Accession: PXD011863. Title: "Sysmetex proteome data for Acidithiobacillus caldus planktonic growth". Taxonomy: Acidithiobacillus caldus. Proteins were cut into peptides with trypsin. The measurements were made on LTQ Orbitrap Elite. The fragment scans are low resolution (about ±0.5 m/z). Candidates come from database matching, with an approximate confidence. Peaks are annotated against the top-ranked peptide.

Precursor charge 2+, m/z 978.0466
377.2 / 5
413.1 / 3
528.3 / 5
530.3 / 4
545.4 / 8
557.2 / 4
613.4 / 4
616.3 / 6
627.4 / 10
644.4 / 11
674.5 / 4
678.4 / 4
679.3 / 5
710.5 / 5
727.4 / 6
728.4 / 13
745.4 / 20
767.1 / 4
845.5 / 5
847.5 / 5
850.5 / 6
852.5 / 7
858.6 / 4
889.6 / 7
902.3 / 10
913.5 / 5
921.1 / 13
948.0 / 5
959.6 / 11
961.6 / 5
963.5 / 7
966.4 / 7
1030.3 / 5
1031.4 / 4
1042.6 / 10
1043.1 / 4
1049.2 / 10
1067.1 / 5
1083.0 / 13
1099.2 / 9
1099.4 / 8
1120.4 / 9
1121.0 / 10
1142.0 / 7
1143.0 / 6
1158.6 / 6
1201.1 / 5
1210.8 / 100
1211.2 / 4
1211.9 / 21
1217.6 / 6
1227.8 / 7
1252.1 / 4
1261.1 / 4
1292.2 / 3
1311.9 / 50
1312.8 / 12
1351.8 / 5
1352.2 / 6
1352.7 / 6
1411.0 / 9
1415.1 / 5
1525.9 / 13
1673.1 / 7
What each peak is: y3 +TEK (377.2), y6 +AII (674.5), y8 +IA (858.6), y10 +AL (1042.6), y12 +PA (1210.8), y13 +T (1311.9), y14 +V (1411.0), y15 +D (1525.9), y16 +F (1673.1), y18²⁺ +PA (921.1), b5 (545.4), b6 +V (644.4), b7 +T (745.4), b9 +PA (913.5), b14 (1352.7), b5-NH3 (528.3), b6-NH3 (627.4), b7-H2O (727.4), b7-NH3 (728.4), y13 isotope (1312.8)
ID: NPAFDVTPAALIAAIITEK, 0.99
PTMs: none
Theoretical neutral mass: 1954.0775 Da
Bonds covered: 11 of 18
Precursor neutral mass: 1954.079 Da